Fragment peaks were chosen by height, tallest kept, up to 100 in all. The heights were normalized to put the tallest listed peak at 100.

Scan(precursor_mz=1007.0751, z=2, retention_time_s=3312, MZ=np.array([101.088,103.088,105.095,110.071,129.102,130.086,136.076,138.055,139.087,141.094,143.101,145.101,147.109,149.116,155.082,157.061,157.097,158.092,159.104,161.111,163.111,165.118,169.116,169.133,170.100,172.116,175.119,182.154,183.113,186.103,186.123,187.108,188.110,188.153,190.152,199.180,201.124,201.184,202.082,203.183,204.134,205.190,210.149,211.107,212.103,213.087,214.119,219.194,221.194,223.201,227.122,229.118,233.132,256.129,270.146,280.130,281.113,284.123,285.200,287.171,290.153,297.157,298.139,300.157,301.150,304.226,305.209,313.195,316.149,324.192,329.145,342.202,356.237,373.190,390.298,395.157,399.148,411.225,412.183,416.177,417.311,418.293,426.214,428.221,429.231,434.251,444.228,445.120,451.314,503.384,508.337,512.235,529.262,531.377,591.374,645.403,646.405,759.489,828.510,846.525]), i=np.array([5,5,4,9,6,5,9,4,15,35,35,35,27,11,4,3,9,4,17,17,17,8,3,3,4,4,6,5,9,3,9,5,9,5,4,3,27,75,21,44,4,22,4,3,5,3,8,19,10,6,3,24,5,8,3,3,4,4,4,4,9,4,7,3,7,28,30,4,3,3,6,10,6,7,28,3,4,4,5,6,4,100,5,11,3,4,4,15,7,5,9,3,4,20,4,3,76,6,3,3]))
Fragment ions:
* 298.139 = int. DIS-H2O
* 300.157 = int. DLA
* 301.150 = int. SNV
* 305.209 = cleaved tag
* 316.149 = int. DIS
* 329.145 = int. NVD
* 342.202 = int. LDI
* 390.298 = a1
* 416.177 = int. SNVD
* 418.293 = b1
* 429.231 = int. LDIS
* 451.314 = y1
* 503.384 = a2
* 508.337 = y2
* 531.377 = b2
* 591.374 = y3-CH4SO
* 646.405 = b3
* 759.489 = b4
* 828.510 = b5-H2O
* 846.525 = b5
Best hit: (+304.21)-ILDISNVDLAM(+15.99)GK(+304.21), 99%
Mods: an iTRAQ 8-plex tag on the N-terminus, oxidation on M11 and an iTRAQ 8-plex tag on K13
Explained intensity: 30%
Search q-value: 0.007
Protein match: Mitochondrial import inner membrane translocase subunit TIM44 (Timm44, O35094)
Order not fixed by the main ion series: N6-M11

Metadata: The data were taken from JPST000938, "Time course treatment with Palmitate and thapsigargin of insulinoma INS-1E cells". The sample derives from Rattus rattus. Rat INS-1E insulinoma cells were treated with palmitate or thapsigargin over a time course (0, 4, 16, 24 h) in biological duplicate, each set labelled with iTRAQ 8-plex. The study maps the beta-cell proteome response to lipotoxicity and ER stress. The sample was digested using trypsin. Mass spectrometer LTQ Orbitrap Velos, fragmentation HCD.